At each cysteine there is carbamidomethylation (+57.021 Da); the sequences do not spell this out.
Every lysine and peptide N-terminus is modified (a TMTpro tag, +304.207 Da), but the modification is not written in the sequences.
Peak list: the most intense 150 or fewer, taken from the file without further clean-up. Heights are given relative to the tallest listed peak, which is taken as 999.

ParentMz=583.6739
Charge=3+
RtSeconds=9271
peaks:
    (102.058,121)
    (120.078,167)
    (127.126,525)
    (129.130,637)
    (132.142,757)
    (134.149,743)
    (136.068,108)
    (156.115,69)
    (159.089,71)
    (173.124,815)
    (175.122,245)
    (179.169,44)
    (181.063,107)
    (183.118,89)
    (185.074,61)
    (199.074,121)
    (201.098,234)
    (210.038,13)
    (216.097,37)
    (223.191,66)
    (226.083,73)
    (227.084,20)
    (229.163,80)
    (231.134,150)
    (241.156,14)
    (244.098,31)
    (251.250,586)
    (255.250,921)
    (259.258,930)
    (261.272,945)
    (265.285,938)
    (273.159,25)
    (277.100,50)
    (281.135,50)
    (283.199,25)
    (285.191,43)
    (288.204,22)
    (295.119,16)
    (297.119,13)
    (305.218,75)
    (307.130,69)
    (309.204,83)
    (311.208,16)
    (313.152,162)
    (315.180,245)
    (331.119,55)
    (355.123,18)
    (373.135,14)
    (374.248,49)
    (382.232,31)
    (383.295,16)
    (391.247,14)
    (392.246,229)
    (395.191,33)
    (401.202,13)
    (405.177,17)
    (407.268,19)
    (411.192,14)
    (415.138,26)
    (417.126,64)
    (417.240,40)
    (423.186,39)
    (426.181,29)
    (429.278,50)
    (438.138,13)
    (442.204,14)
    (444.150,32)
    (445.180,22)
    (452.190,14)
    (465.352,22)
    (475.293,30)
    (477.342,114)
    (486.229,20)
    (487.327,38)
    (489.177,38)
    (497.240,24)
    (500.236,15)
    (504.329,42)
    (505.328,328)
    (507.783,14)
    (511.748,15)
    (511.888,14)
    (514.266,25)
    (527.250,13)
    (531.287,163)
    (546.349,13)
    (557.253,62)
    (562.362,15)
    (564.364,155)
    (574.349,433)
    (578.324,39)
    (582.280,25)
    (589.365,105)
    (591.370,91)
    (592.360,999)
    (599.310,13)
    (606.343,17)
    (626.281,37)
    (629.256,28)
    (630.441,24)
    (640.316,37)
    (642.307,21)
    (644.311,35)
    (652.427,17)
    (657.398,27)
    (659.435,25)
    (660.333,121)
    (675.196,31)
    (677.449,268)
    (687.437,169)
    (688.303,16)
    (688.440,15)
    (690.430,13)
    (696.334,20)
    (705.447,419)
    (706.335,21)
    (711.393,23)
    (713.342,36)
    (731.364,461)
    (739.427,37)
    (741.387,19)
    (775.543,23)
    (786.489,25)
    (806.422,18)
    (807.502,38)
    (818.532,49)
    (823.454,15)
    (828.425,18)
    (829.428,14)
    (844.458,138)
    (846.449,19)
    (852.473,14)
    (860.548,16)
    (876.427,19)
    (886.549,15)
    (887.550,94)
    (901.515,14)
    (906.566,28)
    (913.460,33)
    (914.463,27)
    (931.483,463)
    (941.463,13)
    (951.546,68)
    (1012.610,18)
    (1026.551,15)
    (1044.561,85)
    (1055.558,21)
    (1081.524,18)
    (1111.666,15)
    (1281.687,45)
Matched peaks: 175.122 (y1+), 288.204 (y2+), 417.240 (y3+), 531.287 (y4+), 660.333 (y5+), 731.364 (y6+), 844.458 (y7+), 931.483 (y8+), 1044.561 (y9+), 392.246 (b1+), 505.328 (b2+), 592.360 (b3+), 705.447 (b4+), 818.532 (b5+), 514.266 (y4-NH3+), 642.307 (y5-H2O+), 913.460 (y8-H2O+), 1026.551 (y9-H2O+), 487.327 (b2-H2O+), 574.349 (b3-H2O+), 687.437 (b4-H2O+), 887.550 (b6-H2O+), 477.342 (a2+), 564.364 (a3+), 677.449 (a4+), 355.123 (internal ENE-H2O), 373.135 (internal ENE), 401.202 (internal SLAE), 127.126 (reporter), 129.130 (reporter), 132.142 (reporter), 134.149 (reporter), 688.440 (b4-H2O+ iso1), 914.463 (y8-H2O+ iso1)
Peptide call: SLSILSLAENEIR
Assignment confidence: 99%
Formula: C70[13C]7H134N18[15N]2O25
Calculated monoisotopic mass: 1748.0005 Da
Intensity explained: 45%
Cleavages seen: 12 of 12
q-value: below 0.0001
Organism: Cricetulus griseus

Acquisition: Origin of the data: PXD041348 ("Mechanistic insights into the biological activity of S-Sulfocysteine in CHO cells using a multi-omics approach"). The sample was prepared from Cricetulus griseus. Experimental condition: run type: fraction series; strain: CHO-K1 GS; material: cells; extract: tryptic peptides, high pH reversed-phase fraction; fraction: fraction 3. The peptides come from proteins digested with trypsin. Instrument of acquisition: timsTOF Pro.